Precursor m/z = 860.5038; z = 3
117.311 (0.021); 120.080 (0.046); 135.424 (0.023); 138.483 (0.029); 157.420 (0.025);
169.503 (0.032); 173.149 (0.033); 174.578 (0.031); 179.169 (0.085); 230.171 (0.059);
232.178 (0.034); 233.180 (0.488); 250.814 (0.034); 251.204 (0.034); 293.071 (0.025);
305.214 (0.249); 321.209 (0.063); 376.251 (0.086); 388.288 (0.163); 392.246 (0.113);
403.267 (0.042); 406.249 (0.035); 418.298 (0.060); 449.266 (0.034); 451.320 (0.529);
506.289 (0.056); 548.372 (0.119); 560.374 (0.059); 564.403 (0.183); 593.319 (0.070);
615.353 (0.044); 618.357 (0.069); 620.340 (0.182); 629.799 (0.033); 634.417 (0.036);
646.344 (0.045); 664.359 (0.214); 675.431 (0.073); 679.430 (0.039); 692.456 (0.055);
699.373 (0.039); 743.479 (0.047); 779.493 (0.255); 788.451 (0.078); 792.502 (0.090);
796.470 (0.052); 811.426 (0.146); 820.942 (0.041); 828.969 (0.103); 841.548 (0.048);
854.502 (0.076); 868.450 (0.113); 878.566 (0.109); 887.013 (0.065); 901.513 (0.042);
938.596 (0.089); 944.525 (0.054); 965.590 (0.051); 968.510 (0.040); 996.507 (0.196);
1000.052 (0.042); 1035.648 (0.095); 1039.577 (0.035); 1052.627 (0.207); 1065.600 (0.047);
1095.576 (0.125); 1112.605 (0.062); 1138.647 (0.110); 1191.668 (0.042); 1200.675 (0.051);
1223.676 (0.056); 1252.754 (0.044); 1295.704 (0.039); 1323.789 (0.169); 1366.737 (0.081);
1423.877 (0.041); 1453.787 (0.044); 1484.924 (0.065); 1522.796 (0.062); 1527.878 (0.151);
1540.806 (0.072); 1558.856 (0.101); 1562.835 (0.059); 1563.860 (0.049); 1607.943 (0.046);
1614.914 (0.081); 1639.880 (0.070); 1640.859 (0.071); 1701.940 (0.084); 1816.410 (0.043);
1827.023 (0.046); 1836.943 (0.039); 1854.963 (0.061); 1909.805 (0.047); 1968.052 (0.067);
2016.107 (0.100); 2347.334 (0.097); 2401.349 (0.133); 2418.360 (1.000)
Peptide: [TMTpro]-SGGSAFGQVK[TMTpro]SSVSQIK[TMTpro] (99%)
Modifications: a TMTpro tag on the N-terminus, a TMTpro tag on K10 and a TMTpro tag on K17 | Chemical formula: C95[13C]21H194N24[15N]6O34 | Error: -0.2 ppm | Order not fixed by the main ion series: none
Marked peaks: 451.32 (y1 +K[TMTpro]) | 564.40 (y2 +I) | 692.46 (y3 +Q) | 779.49 (y4 +S) | 878.57 (y5 +V) | 965.59 (y6 +S) | 1052.63 (y7 +S) | 1484.92 (y8 +K[TMTpro]) | 792.50 (y9++ +V) | 392.25 (b1 +[TMTpro]-S) | 449.27 (b2 +G) | 506.29 (b3 +G) | 593.32 (b4 +S) | 664.36 (b5 +A) | 811.43 (b6 +F) | 868.45 (b7 +G) | 996.51 (b8 +Q) | 1095.58 (b9 +V) | 1527.88 (b10 +K[TMTpro]) | 1614.91 (b11 +S) | 1701.94 (b12 +S) | 944.53 (b14++ +VS) | 2016.11 (b15 +Q) | 675.43 (y3-NH3) | 646.34 (b5-H2O) | 968.51 (a8) | 854.50 (precursor-H2O+++) | 120.08 (imm F) | 305.21 (tag ion)

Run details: The sample under study is from Mus musculus. Recorded for this sample: strain: C57BL/6J; genotype: wild type; mixed in run: ages 6, 15, 24 and 30 months. The protease used was trypsin. Tandem mass spectra were obtained on Orbitrap Fusion Lumos.